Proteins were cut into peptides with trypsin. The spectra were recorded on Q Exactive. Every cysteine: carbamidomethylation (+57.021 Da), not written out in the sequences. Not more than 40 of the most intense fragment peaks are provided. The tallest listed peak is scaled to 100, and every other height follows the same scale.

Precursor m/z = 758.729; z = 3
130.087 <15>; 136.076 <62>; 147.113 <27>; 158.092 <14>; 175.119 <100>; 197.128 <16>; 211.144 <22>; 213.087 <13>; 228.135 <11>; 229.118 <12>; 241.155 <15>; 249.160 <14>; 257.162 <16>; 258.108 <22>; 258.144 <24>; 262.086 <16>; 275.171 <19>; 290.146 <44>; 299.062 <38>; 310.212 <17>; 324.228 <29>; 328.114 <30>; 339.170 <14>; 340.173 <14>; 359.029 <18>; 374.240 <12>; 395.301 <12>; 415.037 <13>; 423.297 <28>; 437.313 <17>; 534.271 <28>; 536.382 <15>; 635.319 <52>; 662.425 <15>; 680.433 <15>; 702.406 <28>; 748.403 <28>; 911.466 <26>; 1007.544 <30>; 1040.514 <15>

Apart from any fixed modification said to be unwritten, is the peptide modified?
No, none to report.

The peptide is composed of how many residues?
Peptide length = 20 residues.

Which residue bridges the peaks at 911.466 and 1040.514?
gap=129.048; residue=glutamate (E); residue mass=129.043

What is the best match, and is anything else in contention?
1) VPLILGSPDDVQEYLTCVQK [very high]

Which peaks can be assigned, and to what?
130.09 is y1-NH3 | 136.08 is Y immonium | 147.11 is y1 | 197.13 is b2 | 211.14 is internal PL | 213.09 is internal PD | 228.14 is internal VQ | 257.16 is y2-H2O | 258.11 is internal QE | 258.14 is y2-NH3 | 262.09 is internal TC | 275.17 is y2 | 310.21 is b3 | 324.23 is internal PLI | 328.11 is internal PDD | 374.24 is y3 | 395.30 is a4 | 423.30 is b4 | 437.31 is internal PLIL | 534.27 is y4 | 536.38 is b5 | 635.32 is y5 | 662.43 is b7-H2O | 680.43 is b7 | 748.40 is y6 | 911.47 is y7 | 1007.54 is b10 | 1040.51 is y8

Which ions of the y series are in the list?
y1, y2, y3, y4, y5, y6, y7 and y8.